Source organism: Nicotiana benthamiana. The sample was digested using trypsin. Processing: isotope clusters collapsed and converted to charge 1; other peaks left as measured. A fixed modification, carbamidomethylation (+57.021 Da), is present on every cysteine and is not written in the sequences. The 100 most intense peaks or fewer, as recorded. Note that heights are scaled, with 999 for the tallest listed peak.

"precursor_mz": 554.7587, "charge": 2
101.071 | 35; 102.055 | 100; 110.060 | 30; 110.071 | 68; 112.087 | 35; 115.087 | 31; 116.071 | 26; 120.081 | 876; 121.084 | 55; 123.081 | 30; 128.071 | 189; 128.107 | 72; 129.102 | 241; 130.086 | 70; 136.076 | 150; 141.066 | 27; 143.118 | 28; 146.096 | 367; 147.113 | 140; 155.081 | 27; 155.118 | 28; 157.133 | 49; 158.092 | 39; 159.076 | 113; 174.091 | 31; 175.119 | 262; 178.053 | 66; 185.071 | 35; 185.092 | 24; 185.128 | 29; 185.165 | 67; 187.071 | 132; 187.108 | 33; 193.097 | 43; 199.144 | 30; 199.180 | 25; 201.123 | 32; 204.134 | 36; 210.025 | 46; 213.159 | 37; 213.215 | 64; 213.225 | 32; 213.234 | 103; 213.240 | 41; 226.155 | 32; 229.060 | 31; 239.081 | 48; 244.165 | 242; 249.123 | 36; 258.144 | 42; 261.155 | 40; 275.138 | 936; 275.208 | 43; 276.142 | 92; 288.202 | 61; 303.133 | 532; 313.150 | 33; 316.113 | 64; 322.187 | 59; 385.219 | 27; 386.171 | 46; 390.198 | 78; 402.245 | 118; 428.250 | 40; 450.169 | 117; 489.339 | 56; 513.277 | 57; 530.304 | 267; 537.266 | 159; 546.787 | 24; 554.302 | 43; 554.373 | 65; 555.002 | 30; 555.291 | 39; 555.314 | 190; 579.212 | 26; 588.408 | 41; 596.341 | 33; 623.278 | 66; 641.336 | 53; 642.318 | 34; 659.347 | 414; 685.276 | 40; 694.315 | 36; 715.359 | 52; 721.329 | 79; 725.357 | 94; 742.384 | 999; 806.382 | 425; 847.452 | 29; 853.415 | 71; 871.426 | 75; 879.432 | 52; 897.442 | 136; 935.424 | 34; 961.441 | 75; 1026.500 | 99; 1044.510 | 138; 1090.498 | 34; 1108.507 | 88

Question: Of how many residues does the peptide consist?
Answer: Length: 8 residues.

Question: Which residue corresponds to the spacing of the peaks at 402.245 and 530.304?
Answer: The interval measures 128.059 and matches glutamine (Q), residue mass 128.059.

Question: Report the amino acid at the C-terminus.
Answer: Arginine [R].

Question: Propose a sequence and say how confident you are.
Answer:
- [+26.0157]-FEM[+15.9949]EQNLR (0.85)

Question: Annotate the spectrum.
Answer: 175.119 [y1]; 288.202 [y2]; 402.245 [y3]; 530.304 [y4]; 659.347 [y5]; 806.382 [y6]; 935.424 [y7]; 174.091 [b1]; 303.133 [b2]; 450.169 [b3]; 579.212 [b4]; 158.092 [y1-NH3]; 385.219 [y3-NH3]; 513.277 [y4-NH3]; 641.336 [y5-H2O]; 642.318 [y5-NH3]; 742.384 [y6-CH4SO]; 871.426 [y7-CH4SO]; 386.171 [b3-CH4SO]; 146.096 [a1]; 275.138 [a2]; 1108.507 [precursor]; 101.071 [imm(Q)]; 102.055 [imm(E)]; 112.087 [imm(R-NH3)]; 120.081 [imm(F)]; 121.084 [imm(F) isotope]; 276.142 [a2 isotope]

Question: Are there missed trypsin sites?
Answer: Count: 0.

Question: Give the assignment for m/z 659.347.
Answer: Assignment for m/z 659.347: y5, i.e. the last 5 residues (EQNLR), charge 1+.